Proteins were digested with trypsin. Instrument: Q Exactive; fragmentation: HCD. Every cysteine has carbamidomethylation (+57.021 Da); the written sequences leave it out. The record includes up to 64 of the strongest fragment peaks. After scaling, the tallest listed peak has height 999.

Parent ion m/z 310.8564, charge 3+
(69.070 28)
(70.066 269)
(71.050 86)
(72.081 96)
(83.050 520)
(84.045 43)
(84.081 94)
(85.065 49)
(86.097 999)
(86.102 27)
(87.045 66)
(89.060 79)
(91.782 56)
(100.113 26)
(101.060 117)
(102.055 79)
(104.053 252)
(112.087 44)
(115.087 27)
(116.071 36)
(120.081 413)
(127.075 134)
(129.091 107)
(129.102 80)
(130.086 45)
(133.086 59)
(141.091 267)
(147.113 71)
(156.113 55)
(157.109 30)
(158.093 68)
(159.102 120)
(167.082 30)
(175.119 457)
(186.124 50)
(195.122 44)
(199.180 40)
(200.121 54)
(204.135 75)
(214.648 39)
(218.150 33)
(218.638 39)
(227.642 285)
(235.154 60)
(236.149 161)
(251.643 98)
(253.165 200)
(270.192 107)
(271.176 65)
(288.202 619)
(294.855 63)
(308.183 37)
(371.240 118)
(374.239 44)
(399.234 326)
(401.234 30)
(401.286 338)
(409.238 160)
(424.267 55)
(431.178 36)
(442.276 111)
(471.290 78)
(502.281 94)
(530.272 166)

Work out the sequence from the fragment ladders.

For the precursor at m/z 310.8564 in charge state 3+, the neutral mass is 929.547 Da.

y ions, from the C-terminus, starting at water plus a proton (19.018):
y1 175.119: +156.101 = R
y2 288.202: +113.083 = L/I
y3 401.286: +113.084 = L/I
From the final y ion to the full peptide (MH+): 529.27 = a gap (residues unknown)

Reading the b ions from the N-terminus, with a proton (1.007) as the start:
b2 270.192: +269.185 = a mass that would fit L/I + R
b3 399.234: +129.042 = E
b4 530.272: +131.038 = M
From the end of the b ladder to the whole peptide (MH+, less water): 382.27 = a gap (residues unknown)

From these steps alone: <gap 269.185>EMLLR. L is written for L/I.

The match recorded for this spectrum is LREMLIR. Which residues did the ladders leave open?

The gap of 269.185 is LR, calculated 269.185.
Peptide mass: 929.548 Da (calculated).

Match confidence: confident, 99%
Peak assignments: y1 (175.12), y2 (288.20), y3 (401.29), y6++ (409.24), b2 (270.19), b3 (399.23), b3++ (200.12), b4 (530.27), y1-H2O (157.11), y1-NH3 (158.09), y2-NH3 (271.18), b2-NH3 (253.17), a3 (371.24), a4 (502.28), imm(E-H2O) (84.05), imm(L/I) (86.10), imm(E) (102.06), imm(M) (104.05), imm(R-NH3) (112.09)